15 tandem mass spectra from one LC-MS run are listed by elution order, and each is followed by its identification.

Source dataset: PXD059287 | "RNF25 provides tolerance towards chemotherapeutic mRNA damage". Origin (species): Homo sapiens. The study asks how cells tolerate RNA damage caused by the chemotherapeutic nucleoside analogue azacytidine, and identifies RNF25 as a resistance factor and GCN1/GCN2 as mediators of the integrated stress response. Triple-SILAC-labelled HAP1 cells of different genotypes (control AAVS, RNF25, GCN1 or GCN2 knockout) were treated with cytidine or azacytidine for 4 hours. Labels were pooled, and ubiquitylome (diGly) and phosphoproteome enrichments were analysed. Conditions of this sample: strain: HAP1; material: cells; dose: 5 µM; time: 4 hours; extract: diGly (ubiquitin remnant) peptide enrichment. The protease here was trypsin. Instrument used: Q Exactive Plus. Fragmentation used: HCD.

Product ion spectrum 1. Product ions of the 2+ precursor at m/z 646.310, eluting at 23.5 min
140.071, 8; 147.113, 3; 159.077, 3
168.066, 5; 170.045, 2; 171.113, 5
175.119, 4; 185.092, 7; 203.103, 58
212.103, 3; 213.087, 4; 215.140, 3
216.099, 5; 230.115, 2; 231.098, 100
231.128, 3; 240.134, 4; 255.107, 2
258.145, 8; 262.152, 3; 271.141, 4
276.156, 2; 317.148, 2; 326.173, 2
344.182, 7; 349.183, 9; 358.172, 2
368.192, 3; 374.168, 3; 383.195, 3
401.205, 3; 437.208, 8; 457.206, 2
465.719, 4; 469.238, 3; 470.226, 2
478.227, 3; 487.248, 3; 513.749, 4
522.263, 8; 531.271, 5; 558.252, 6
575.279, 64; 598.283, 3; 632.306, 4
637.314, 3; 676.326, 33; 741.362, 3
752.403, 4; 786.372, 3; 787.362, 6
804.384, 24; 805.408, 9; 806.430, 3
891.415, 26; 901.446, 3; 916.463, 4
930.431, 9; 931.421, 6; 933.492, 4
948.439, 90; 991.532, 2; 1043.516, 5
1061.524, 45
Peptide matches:
1. TELGSQTPESSR - 99%
Theoretical neutral mass: 1290.6052 Da
Share of listed intensity explained: 85%
Source protein: KAT8 regulatory NSL complex subunit 2 (KANSL2, Q9H9L4)
Annotation: int(LG) at 171.113, y1 at 175.119, a2 at 203.103, int(QT-H2O) at 212.103, b2-H2O at 213.087, int(SQ) at 216.099, int(QT) at 230.115, b2 at 231.098, int(LGS-H2O) at 240.134, int(LGS) at 258.145, y2 at 262.152, int(SQT) at 317.148, b3-H2O at 326.173, b3 at 344.182, y3 at 349.183, int(GSQT) at 374.168, b4-H2O at 383.195, b4 at 401.205, y8-H2O++ at 437.208, y9-H2O++ at 465.719, b5-H2O at 470.226, y4 at 478.227, y10-H2O++ at 522.263, y5-NH3 at 558.252, y5 at 575.279, b6-H2O at 598.283, y6 at 676.326, y7-H2O at 786.372, y7-NH3 at 787.362, y7 at 804.384, y8 at 891.415, y9-H2O at 930.431, y9-NH3 at 931.421, y9 at 948.439, y10-H2O at 1043.516, y10 at 1061.524

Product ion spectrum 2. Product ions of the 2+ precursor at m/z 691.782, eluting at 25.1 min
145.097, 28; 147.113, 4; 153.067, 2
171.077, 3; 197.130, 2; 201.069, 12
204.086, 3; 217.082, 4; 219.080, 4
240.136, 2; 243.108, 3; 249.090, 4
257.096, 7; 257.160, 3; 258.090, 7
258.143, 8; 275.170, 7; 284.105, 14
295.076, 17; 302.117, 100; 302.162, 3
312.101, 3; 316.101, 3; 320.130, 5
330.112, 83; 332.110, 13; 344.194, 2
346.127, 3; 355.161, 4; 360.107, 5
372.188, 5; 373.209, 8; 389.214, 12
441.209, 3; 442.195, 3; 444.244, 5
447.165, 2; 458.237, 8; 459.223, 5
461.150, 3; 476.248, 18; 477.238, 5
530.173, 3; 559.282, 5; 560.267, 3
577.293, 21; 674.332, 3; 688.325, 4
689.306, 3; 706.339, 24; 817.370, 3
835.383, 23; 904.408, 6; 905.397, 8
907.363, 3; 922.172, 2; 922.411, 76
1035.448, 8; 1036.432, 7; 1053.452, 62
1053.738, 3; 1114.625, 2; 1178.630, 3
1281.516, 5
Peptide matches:
1. TC[+125.0477]MSEETSNQK - 90%
Source protein: Vascular endothelial zinc finger 1 (VEZF1, Q14119)
Annotation: y1 at 147.113, int(MS-H2O) at 201.069, int(SE) at 217.082, int(MS) at 219.080, int(NQ) at 243.108, y2-H2O at 257.160, y2-NH3 at 258.143, y2 at 275.170, a2 at 302.117, b2-H2O at 312.101, b2 at 330.112, int(C[+125.0477]M-CO) at 332.110, int(SEE) at 346.127, int(C[+125.0477]M) at 360.107, y3-NH3 at 372.188, y3 at 389.214, y4-H2O at 458.237, y4-NH3 at 459.223, b3 at 461.150, y4 at 476.248, b4-H2O at 530.173, y5-H2O at 559.282, y5-NH3 at 560.267, y5 at 577.293, y6-H2O at 688.325, y6-NH3 at 689.306, y6 at 706.339, y7-H2O at 817.370, y7 at 835.383, y8-H2O at 904.408, y8-NH3 at 905.397, y8 at 922.411, y9-H2O at 1035.448, y9-NH3 at 1036.432, y9 at 1053.452, y10 at 1281.516

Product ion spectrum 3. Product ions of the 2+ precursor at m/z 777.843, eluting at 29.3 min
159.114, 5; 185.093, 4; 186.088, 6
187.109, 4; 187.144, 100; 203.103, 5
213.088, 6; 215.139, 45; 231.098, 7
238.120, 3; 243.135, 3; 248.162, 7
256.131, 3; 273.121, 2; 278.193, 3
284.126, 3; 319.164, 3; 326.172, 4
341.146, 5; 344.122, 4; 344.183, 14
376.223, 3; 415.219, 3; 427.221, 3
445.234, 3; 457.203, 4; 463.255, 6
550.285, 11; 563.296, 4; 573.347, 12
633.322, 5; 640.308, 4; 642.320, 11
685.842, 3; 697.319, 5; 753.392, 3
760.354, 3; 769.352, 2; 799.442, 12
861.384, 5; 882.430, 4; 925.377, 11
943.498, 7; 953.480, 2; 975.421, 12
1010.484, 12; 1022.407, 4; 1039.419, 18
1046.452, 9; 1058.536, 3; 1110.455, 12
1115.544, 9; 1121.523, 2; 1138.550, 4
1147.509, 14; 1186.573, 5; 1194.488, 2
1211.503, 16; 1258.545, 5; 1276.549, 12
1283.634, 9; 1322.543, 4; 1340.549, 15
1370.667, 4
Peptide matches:
1. TLETANC[+125.0477]M[+15.9949]SSQTK - 90%
Source protein: Carnitine O-palmitoyltransferase 1, liver isoform (CPT1A, P50416)
Annotation: int(AN) at 186.088, a2 at 187.144, int(ET-CO) at 203.103, int(ET-H2O) at 213.088, b2 at 215.139, int(ET) at 231.098, int(LE) at 243.135, y2 at 248.162, b3-H2O at 326.172, b3 at 344.183, y3 at 376.223, int(LETA) at 415.219, b4-H2O at 427.221, b4 at 445.234, y4 at 463.255, y5 at 550.285, y6-CH4SO at 633.322, y6 at 697.319, y7-CH4SO at 861.384, y7 at 925.377, y8-CH4SO at 975.421, y8-NH3 at 1022.407, y8 at 1039.419, y9 at 1110.455, y10-CH4SO at 1147.509, y10-NH3 at 1194.488, y10 at 1211.503, y11-CH4SO at 1276.549, y11-H2O at 1322.543, y11 at 1340.549

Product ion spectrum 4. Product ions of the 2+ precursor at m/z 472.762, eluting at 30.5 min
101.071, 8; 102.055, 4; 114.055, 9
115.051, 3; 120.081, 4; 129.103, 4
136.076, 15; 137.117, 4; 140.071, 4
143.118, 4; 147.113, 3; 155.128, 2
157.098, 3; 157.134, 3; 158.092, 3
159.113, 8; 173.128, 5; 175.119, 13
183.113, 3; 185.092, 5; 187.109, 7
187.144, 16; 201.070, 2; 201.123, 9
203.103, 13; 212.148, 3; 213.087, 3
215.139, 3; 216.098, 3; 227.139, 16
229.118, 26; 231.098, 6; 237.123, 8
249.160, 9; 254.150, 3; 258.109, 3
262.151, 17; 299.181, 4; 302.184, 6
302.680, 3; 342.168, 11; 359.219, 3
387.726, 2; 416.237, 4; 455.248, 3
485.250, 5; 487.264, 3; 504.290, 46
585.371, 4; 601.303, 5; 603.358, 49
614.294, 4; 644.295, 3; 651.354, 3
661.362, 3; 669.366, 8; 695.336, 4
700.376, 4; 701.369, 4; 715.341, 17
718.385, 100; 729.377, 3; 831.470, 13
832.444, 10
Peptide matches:
1. [+42.0106]-ALDVK[+114.0429]SR - 99%
Theoretical neutral mass: 943.5087 Da
Share of listed intensity explained: 57%
Source protein: Cyclin-dependent kinase 7 (CDK7, P50613)
Annotation: b1 at 114.055, y1-NH3 at 158.092, y1 at 175.119, int(LD-CO) at 201.123, b2 at 227.139, int(LD) at 229.118, y2 at 262.151, y4++ at 302.184, b3 at 342.168, y6++ at 416.237, y3-NH3 at 487.264, y3 at 504.290, y4 at 603.358, y5-H2O at 700.376, y5 at 718.385, y6 at 831.470

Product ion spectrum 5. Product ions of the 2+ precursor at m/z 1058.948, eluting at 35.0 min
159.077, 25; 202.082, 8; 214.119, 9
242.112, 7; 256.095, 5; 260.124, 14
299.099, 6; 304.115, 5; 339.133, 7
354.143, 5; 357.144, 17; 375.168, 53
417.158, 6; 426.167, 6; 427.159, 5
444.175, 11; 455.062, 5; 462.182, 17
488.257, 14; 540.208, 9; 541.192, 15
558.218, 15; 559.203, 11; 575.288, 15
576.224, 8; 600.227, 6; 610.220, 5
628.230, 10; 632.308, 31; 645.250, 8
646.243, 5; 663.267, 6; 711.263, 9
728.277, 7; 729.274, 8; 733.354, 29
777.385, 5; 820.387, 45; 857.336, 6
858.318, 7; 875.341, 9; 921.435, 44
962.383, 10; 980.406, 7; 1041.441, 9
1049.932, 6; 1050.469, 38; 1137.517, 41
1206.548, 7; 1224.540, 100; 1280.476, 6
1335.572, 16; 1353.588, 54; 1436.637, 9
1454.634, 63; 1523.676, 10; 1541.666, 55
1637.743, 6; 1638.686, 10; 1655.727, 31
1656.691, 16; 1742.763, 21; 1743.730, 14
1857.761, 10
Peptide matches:
1. TGTDSNSTESSETSTGSLC[+125.0477]K - 90%
Source protein: Formin-binding protein 4 (FNBP4, Q8N3X1)
Annotation: b2 at 159.077, int(SN) at 202.082, b3-H2O at 242.112, b3 at 260.124, int(TDS) at 304.115, b4-H2O at 357.144, y2 at 375.168, b5-H2O at 444.175, b5 at 462.182, y3 at 488.257, b6-H2O at 558.218, b6-NH3 at 559.203, y4 at 575.288, b6 at 576.224, y5 at 632.308, b7-H2O at 645.250, b7-NH3 at 646.243, b7 at 663.267, y6 at 733.354, y7 at 820.387, b9-H2O at 875.341, y8 at 921.435, b10-H2O at 962.383, p-H2O++ at 1049.932, y9 at 1050.469, y10 at 1137.517, y11-H2O at 1206.548, y11 at 1224.540, b13-NH3 at 1280.476, y12-H2O at 1335.572, y12 at 1353.588, y13-H2O at 1436.637, y13 at 1454.634, y14-H2O at 1523.676, y14 at 1541.666, y15-NH3 at 1638.686, y15 at 1655.727, y16 at 1742.763, y17 at 1857.761

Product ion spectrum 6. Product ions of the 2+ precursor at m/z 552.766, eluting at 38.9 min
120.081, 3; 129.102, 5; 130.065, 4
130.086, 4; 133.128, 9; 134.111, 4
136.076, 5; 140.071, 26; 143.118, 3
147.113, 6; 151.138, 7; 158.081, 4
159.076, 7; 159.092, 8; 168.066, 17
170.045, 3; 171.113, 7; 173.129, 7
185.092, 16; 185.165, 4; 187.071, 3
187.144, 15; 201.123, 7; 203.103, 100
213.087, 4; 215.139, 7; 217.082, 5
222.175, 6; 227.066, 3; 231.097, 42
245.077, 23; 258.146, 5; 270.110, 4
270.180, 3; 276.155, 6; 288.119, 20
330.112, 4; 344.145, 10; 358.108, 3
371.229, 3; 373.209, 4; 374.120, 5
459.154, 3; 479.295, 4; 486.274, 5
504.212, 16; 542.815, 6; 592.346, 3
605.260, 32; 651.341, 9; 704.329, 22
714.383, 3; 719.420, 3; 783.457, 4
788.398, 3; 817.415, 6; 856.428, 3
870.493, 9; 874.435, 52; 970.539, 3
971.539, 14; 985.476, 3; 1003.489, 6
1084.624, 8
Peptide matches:
1. TEGLVTC[+125.0477]EK - 90%
Source protein: ETS-related transcription factor Elf-2 (ELF2, Q15723)
Annotation: y1-H2O at 129.102, y1-NH3 at 130.086, int(GL-CO) at 143.118, y1 at 147.113, int(EG-CO) at 159.076, int(GL) at 171.113, int(VT-CO) at 173.129, int(EG) at 187.071, int(VT) at 201.123, a2 at 203.103, b2-H2O at 213.087, b2 at 231.097, y2-H2O at 258.146, b3-H2O at 270.110, int(GLV) at 270.180, y2 at 276.155, b3 at 288.119, int(TC[+125.0477]) at 330.112, int(C[+125.0477]E) at 358.108, int(GLVT) at 371.229, int(TC[+125.0477]E) at 459.154, y3 at 504.212, y4 at 605.260, y5 at 704.329, y6 at 817.415, y7-H2O at 856.428, y7 at 874.435, y8-H2O at 985.476

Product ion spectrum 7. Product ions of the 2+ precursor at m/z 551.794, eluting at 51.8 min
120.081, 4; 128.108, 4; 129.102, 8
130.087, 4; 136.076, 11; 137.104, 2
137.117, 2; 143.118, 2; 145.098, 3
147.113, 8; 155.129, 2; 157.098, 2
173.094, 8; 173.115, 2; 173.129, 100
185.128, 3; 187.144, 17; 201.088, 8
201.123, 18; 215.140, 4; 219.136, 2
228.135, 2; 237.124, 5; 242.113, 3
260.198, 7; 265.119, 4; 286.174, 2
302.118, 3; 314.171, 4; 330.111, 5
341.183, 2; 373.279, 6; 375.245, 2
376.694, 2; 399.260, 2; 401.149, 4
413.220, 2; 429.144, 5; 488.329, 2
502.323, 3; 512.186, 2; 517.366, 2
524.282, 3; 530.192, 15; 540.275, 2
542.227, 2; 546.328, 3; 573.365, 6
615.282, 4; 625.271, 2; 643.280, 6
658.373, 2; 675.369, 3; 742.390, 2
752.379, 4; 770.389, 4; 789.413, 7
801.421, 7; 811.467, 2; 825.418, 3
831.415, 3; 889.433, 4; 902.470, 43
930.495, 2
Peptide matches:
1. TVTC[+125.0477]AEILK - 90%
Source protein: Ribonuclease P protein subunit p25 (RPP25, Q9BUL9)
Annotation: y1-H2O at 129.102, y1-NH3 at 130.087, y1 at 147.113, int(AE-CO) at 173.094, a2 at 173.129, int(AE) at 201.088, b2 at 201.123, y2 at 260.198, int(TC[+125.0477]-CO) at 302.118, int(AEI) at 314.171, int(TC[+125.0477]) at 330.111, y3 at 373.279, int(TC[+125.0477]A) at 401.149, int(C[+125.0477]AE) at 429.144, y4 at 502.323, int(TC[+125.0477]AE) at 530.192, int(C[+125.0477]AEI) at 542.227, y5 at 573.365, y6 at 801.421, y7 at 902.470

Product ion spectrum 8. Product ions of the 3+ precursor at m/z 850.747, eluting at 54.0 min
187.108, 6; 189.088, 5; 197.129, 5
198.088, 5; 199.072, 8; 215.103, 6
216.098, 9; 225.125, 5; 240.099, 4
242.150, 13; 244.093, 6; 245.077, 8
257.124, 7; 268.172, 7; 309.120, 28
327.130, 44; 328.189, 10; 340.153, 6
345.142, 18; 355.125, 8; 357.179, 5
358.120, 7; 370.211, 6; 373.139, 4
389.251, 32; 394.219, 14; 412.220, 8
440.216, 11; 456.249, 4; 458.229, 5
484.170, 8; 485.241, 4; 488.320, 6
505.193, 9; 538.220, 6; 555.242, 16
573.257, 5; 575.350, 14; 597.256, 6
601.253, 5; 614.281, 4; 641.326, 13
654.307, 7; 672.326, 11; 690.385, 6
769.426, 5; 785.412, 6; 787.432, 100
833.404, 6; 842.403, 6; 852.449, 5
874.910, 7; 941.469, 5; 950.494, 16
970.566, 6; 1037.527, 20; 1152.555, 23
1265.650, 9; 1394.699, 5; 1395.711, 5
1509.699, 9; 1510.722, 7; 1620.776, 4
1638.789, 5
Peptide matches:
1. ESQIDVLQQDELDSYPDSVK[+114.0429]K - 98%
Theoretical neutral mass: 2549.2133 Da
Share of listed intensity explained: 77%
Source protein: Nectin-3 (NECTIN3, Q9NQS3)
Annotation: int(SV) at 187.108, a2 at 189.088, int(SQ-H2O) at 198.088, b2-H2O at 199.072, int(DV) at 215.103, int(SQ) at 216.098, int(QI) at 242.150, int(QD) at 244.093, int(DE) at 245.077, int(QQ) at 257.124, b3-H2O at 327.130, int(IDV) at 328.189, b3 at 345.142, int(QDE-H2O) at 355.125, int(QID) at 357.179, int(LQQ) at 370.211, int(QDE) at 373.139, y2 at 389.251, y6++ at 394.219, b4-H2O at 440.216, int(QIDV) at 456.249, b4 at 458.229, y3 at 488.320, b5-H2O at 555.242, b5 at 573.257, y4 at 575.350, int(PDSVK[+114.0429]) at 641.326, b6-H2O at 654.307, b6 at 672.326, y5 at 690.385, y6-H2O at 769.426, b7 at 785.412, y6 at 787.432, y14-NH3++ at 874.910, y7 at 950.494, y8 at 1037.527, y9 at 1152.555, y10 at 1265.650, y11 at 1394.699, y11 iso1 at 1395.711, y12 at 1509.699

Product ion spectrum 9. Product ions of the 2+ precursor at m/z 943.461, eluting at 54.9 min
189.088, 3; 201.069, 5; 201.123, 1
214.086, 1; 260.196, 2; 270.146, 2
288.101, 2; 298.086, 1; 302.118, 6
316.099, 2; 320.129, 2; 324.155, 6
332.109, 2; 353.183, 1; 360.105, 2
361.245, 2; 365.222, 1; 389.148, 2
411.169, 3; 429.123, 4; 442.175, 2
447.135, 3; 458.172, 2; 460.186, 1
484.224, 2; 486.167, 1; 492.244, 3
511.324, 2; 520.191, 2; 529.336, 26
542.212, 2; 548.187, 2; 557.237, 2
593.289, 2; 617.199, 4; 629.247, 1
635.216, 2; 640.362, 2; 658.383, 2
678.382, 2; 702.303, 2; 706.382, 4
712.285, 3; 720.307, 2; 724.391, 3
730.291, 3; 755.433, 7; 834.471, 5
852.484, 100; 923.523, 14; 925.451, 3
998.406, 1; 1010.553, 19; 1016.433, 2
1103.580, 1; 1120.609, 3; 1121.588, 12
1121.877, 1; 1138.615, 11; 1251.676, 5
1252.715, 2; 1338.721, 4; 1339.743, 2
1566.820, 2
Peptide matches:
1. TSMC[+125.0477]SIQSAPPEPATLK - 90%
Source protein: Calpastatin (CAST, P20810)
Annotation: b2 at 189.088, int(SI) at 201.123, y2 at 260.196, int(PAT) at 270.146, int(C[+125.0477]S-CO) at 288.101, int(C[+125.0477]S-H2O) at 298.086, b3-H2O at 302.118, int(C[+125.0477]S) at 316.099, b3 at 320.129, int(PPE) at 324.155, int(MC[+125.0477]-CO) at 332.109, int(SAPP) at 353.183, int(MC[+125.0477]) at 360.105, y3 at 361.245, int(SMC[+125.0477]) at 447.135, int(PPEPA) at 492.244, y5-H2O at 511.324, a4 at 520.191, y5 at 529.336, b4 at 548.187, int(C[+125.0477]SIQ) at 557.237, b5 at 635.216, y6-H2O at 640.362, y6 at 658.383, b6-H2O at 730.291, y7 at 755.433, y8-H2O at 834.471, y8 at 852.484, y9 at 923.523, y10 at 1010.553, y11-H2O at 1120.609, y11-NH3 at 1121.588, y11 at 1138.615, y13 at 1338.721

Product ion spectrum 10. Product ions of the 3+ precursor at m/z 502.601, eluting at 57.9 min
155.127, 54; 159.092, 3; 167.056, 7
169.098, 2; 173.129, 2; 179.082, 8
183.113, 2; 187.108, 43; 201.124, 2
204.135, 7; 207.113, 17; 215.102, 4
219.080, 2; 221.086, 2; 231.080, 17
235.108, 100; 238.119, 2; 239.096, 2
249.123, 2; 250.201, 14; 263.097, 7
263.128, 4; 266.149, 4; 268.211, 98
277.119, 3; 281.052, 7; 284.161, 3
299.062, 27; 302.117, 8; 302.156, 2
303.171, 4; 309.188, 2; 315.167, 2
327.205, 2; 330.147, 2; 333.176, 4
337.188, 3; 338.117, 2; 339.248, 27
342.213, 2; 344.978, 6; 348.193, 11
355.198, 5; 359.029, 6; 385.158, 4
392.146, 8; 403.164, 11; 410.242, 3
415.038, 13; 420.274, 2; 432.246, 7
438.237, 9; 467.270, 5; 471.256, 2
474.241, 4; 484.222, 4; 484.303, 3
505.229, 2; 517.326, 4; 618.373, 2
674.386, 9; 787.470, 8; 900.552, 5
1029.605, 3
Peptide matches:
1. DVDFELIK[+114.0429]VEGK - 90%
Theoretical neutral mass: 1504.7773 Da
Share of listed intensity explained: 14%
Source protein: T-complex protein 1 subunit epsilon (CCT5, P48643)
Annotation: a2 at 187.108, y2 at 204.135, b2 at 215.102, y3-H2O at 315.167, y3 at 333.176, y4 at 432.246, y5 at 674.386, y6 at 787.470, y7 at 900.552, y8 at 1029.605

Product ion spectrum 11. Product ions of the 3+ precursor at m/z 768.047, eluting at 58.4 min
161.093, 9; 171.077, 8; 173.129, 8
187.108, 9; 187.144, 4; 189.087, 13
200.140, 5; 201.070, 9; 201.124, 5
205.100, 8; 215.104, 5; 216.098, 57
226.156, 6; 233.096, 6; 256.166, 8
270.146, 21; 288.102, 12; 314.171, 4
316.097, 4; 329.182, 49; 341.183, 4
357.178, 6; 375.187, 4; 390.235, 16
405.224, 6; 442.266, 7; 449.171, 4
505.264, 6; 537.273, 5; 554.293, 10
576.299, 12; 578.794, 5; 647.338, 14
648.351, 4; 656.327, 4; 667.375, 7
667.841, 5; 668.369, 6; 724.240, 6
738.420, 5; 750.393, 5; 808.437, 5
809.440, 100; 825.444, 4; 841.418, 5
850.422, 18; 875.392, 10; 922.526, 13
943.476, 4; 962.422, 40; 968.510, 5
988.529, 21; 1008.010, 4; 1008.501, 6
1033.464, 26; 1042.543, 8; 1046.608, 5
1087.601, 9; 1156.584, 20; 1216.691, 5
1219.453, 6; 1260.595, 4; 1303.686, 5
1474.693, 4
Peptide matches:
1. STVSLDPKDVNLASC[+125.0477]AADGSVK - 90%
Source protein: U4/U6 small nuclear ribonucleoprotein Prp4 (PRPF4, O43172)
Annotation: a2 at 161.093, b2-H2O at 171.077, y4-NH3++ at 187.108, b2 at 189.087, b3-H2O at 270.146, int(DPK) at 341.183, b4-H2O at 357.178, b4 at 375.187, y4 at 390.235, y5 at 505.264, int(PKDVN) at 554.293, y6 at 576.299, b11++ at 578.794, y7 at 647.338, int(PKDVNL) at 667.375, y16-H2O++ at 841.418, y16++ at 850.422, y8 at 875.392, b9 at 943.476, y9 at 962.422, y10 at 1033.464, b10 at 1042.543, b11 at 1156.584, y12 at 1260.595, y14 at 1474.693

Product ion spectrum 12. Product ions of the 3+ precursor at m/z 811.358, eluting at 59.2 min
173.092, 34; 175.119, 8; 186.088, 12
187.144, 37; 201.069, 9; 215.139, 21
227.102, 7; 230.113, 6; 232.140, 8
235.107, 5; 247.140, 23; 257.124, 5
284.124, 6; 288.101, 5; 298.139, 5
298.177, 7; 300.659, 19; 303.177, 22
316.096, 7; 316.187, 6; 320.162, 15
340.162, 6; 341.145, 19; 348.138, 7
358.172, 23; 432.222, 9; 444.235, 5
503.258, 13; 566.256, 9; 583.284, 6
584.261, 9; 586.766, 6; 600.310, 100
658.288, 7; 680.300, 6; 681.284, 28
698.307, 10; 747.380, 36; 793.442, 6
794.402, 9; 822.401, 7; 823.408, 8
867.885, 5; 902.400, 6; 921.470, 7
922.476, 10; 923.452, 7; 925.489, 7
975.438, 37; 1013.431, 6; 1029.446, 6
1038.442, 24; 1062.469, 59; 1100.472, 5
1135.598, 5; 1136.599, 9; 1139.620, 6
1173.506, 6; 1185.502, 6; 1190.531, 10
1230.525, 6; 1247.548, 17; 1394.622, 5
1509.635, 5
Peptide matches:
1. TAGQPEGGPGADFGQSC[+125.0477]FPAEAGR - 90%
Source protein: Ubiquitin carboxyl-terminal hydrolase 10 (USP10, Q14694)
Annotation: b2 at 173.092, y1 at 175.119, int(GQ) at 186.088, int(PE) at 227.102, b3 at 230.113, y2 at 232.140, int(AGQ) at 257.124, int(PEG) at 284.124, int(SC[+125.0477]-CO) at 288.101, int(PAE) at 298.139, y6++ at 300.659, y3 at 303.177, int(SC[+125.0477]) at 316.096, b4-H2O at 340.162, b4-NH3 at 341.145, b4 at 358.172, y4 at 432.222, y5 at 503.258, b6-H2O at 566.256, y6-NH3 at 583.284, b6 at 584.261, y10-H2O++ at 586.766, y6 at 600.310, b8-H2O at 680.300, b8-NH3 at 681.284, b8 at 698.307, y7 at 747.380, y16++ at 867.885, y8 at 975.438, y20-NH3++ at 1029.446, b12 at 1038.442, y9 at 1062.469, y10-NH3 at 1173.506, y10 at 1190.531, y11-NH3 at 1230.525, y11 at 1247.548, y12 at 1394.622, y13 at 1509.635

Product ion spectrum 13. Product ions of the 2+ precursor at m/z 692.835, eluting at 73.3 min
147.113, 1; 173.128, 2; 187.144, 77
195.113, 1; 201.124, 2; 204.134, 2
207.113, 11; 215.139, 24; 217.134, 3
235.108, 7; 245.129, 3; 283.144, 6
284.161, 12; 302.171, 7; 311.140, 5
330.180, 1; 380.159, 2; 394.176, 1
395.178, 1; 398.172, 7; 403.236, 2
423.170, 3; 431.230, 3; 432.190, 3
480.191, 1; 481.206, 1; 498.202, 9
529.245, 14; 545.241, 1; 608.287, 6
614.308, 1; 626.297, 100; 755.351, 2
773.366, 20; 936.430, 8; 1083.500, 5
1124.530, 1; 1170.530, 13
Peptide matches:
1. TLSFYFPPC[+125.0477]GK - 90%
Source protein: ATP-binding cassette sub-family F member 2 (ABCF2, Q9UG63)
Annotation: y1 at 147.113, int(LS-CO) at 173.128, a2 at 187.144, int(PP) at 195.113, int(LS) at 201.124, y2 at 204.134, int(SF-CO) at 207.113, b2 at 215.139, int(FP-CO) at 217.134, int(SF) at 235.108, int(FP) at 245.129, int(FY-CO) at 283.144, b3-H2O at 284.161, b3 at 302.171, int(FY) at 311.140, int(SFY-H2O) at 380.159, int(SFY) at 398.172, int(PPC[+125.0477]) at 423.170, b4-H2O at 431.230, y3 at 432.190, int(PPC[+125.0477]G) at 480.191, y4 at 529.245, int(SFYF) at 545.241, y5 at 626.297, y6 at 773.366, y7 at 936.430, y8 at 1083.500, y9 at 1170.530

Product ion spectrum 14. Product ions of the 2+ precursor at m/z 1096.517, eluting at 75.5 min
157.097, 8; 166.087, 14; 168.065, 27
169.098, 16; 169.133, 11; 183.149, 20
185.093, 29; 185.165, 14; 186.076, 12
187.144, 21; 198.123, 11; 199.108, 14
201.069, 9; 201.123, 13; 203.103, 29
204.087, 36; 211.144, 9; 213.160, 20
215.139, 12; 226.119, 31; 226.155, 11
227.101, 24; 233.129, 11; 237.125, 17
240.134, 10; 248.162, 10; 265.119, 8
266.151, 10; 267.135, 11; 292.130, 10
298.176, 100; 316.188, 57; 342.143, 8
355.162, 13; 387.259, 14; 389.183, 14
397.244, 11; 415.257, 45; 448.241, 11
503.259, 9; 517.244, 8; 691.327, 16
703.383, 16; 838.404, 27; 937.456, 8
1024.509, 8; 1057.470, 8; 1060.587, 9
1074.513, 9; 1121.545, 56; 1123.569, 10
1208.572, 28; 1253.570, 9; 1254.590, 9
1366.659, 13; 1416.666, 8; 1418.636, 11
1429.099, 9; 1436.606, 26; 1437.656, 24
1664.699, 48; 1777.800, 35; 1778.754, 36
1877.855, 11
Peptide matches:
1. TTIVIC[+125.0477]C[+125.0477]SPSVFNEAETK - 90%
Source protein: Kinesin heavy chain isoform 5C (KIF5C, O60282)
Annotation: b2-H2O at 185.093, int(IV-CO) at 185.165, int(TI-CO) at 187.144, b2 at 203.103, int(IV) at 213.160, int(TI) at 215.139, y2 at 248.162, b3-H2O at 298.176, b3 at 316.188, a4 at 387.259, b4-H2O at 397.244, b4 at 415.257, y4 at 448.241, y6 at 691.327, y7 at 838.404, y8 at 937.456, y9 at 1024.509, y10 at 1121.545, y11 at 1208.572, y12-H2O at 1418.636, y13 at 1664.699, y14 at 1777.800

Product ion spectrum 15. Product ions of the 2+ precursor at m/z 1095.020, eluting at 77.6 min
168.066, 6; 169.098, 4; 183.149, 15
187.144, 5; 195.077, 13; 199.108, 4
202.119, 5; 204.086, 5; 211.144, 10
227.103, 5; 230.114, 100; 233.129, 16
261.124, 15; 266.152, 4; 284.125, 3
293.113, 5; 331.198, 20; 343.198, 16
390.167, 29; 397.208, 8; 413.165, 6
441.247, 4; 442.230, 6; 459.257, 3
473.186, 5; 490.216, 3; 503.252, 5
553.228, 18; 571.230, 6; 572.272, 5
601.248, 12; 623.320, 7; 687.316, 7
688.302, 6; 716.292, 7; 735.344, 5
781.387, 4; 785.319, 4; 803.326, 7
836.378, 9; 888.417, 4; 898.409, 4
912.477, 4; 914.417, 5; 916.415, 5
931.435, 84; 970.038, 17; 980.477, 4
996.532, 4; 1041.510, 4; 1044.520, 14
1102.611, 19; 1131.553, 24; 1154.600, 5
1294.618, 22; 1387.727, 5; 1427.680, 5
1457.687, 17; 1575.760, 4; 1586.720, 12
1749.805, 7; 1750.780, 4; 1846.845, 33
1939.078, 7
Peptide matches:
1. TQLPYEYYSLPFC[+125.0477]QPSK - 90%
Source protein: Transmembrane 9 superfamily member 4 (TM9SF4, Q92544)
Annotation: int(LP-CO) at 183.149, a2 at 202.119, int(LP) at 211.144, b2 at 230.114, int(PY-CO) at 233.129, int(PY) at 261.124, int(YE) at 293.113, y3 at 331.198, b3 at 343.198, int(PYE) at 390.167, y4-H2O at 441.247, y4-NH3 at 442.230, y4 at 459.257, int(PFC[+125.0477]) at 473.186, int(LPYE) at 503.252, int(PYEY) at 553.228, int(PFC[+125.0477]Q) at 601.248, y5 at 687.316, int(PYEYY) at 716.292, int(PYEYYS) at 803.326, y7-NH3 at 914.417, y7 at 931.435, y8 at 1044.520, y9 at 1131.553, y10 at 1294.618, y11 at 1457.687, y12 at 1586.720, y13 at 1749.805, y14 at 1846.845